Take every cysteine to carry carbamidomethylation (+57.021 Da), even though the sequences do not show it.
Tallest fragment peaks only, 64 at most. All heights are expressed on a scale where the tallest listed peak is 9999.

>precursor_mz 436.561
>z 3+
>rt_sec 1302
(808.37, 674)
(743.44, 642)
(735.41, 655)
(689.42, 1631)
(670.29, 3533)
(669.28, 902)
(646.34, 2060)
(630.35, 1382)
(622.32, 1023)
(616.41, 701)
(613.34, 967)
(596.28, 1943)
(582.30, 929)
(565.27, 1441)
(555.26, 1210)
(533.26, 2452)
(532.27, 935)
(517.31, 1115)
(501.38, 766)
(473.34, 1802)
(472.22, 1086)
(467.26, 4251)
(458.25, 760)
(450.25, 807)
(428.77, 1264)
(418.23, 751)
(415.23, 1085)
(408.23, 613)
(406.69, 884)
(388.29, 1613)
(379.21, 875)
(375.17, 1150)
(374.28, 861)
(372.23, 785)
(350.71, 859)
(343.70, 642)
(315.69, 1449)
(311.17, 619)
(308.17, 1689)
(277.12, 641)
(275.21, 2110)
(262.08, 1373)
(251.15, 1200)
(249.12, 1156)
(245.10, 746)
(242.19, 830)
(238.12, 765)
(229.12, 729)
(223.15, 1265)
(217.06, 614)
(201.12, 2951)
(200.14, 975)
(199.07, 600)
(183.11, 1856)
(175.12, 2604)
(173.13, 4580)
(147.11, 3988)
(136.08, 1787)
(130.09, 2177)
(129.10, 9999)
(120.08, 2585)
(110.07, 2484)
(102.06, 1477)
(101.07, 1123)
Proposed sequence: M[Oxidation]NLPM[Oxidation]SEVVKK (confident)
PTMs: oxidation on M1 and oxidation on M5; Formula: C55H98N14O18S2; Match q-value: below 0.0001; Protein match: E1 ubiquitin-activating enzyme (A0A7M7T829); Measured neutral mass: 1306.661 Da; Order not fixed by the main ion series: M1-N2, S6-E7
What each peak is: 129.10 y1-H2O, 467.26 y8(2+), 147.11 y1, 130.09 y1-NH3, 275.21 y2, 473.34 y4, 689.42 y6, 102.06 imm(E), 262.08 b2, 555.26 b5-CH4SO, 375.17 b3, 472.22 b4, 415.23 precursor-CH4SO(3+), 374.28 y3, 458.25 y8-H2O(2+), 311.17 b3-CH4SO

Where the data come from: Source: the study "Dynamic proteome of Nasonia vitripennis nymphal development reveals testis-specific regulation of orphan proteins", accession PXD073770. The sample derives from Nasonia vitripennis. Peptides were generated by digestion with trypsin. Recorded on Q Exactive HF.